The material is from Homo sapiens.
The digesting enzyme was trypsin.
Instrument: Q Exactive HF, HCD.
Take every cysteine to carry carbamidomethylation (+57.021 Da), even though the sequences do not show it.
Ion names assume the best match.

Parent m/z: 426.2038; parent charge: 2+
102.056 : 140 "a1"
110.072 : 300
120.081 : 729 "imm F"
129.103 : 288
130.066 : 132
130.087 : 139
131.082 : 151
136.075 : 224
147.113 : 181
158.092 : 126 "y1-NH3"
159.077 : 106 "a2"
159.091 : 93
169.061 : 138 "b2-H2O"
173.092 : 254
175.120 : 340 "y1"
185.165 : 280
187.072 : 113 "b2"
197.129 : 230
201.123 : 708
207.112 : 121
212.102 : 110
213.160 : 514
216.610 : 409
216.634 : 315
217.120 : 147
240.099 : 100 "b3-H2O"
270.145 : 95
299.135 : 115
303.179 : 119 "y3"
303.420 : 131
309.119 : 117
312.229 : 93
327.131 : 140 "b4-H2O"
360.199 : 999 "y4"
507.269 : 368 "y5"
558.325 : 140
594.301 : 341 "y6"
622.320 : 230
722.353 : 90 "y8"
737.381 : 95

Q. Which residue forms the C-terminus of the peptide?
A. Arginine (R).

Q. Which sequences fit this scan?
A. EGASFGAGR, probability 0.99